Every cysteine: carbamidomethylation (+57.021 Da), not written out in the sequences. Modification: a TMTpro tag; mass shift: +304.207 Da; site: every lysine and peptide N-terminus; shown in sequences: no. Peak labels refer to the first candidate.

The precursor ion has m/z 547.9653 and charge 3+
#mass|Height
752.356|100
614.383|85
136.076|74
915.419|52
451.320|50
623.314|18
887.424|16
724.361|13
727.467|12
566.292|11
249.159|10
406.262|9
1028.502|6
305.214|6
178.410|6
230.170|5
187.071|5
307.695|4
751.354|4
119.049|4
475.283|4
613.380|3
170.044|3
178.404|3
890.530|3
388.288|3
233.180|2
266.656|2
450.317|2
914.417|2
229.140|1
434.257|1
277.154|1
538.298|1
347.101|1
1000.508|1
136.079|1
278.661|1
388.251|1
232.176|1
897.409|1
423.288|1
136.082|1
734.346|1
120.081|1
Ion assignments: 451.320: y(1) +K | 614.383: y(2) +Y | 307.695: y(2)^2 | 727.467: y(3) +I | 890.530: y(4) +Y | 406.262: b(1) +T | 566.292: b(2) +C | 623.314: b(3) +G | 752.356: b(4) +E | 915.419: b(5) +Y | 1028.502: b(6) +I | 734.346: b(4)-H2O | 897.409: b(5)-H2O | 538.298: a(2) | 724.361: a(4) | 887.424: a(5) | 1000.508: a(6) | 187.071: int. GE | 249.159: int. YI-CO | 277.154: int. YI | 347.101: int. CGE | 136.076: imm Y | 305.214: tag ion
Top candidate: TCGEYIYK - very strong
Calculated mass: 1640.8729 Da
Bond coverage: 7 of 7
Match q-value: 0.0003

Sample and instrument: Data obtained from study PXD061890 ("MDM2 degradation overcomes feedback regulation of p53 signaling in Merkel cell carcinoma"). In terms of species, the sample is from Homo sapiens. Proteins were proteolysed with trypsin. These are HCD spectra acquired on Orbitrap Fusion Lumos.